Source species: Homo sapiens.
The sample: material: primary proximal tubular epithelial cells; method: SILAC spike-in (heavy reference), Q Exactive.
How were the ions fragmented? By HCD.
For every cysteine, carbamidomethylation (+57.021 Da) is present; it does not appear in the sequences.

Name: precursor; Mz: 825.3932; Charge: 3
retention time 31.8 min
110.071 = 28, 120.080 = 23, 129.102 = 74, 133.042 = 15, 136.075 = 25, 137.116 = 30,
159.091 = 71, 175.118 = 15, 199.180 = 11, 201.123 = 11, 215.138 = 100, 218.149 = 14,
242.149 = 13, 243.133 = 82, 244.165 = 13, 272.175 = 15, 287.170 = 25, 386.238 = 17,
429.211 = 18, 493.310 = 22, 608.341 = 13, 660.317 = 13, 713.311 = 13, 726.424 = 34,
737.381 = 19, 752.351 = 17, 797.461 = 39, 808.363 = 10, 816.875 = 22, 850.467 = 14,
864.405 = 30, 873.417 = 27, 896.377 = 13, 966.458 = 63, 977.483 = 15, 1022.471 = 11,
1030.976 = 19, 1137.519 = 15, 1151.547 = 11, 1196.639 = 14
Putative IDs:
  [Carbamyl]-EKIEWLESHQDADIEDFKAK | highly likely
PTMs: carbamylation on the N-terminus | Chemical formula: C109H164N28O38 | Source protein: Endoplasmic reticulum chaperone BiP (HSPA5, P11021) | Protein positions: 600-619 | Organism: Homo sapiens | Observed mass: 2473.158 Da
Ion assignments:
y2	218.149
y4	493.310
y5	608.341
y6	737.381
y7	850.467
y10	1151.547
y13^2	752.351
y14^2	816.875
y15^2	873.417
y16^2	966.458
y17^2	1030.976
y1-18	129.102
y2-17	201.123
y14-17^2	808.363
y15-18^2	864.405
y17-17^2	1022.471
a3	386.238
IE-28 internal	215.138
IE internal	243.133
IEW internal	429.211
immonium H	110.071
immonium F	120.080
immonium W	159.091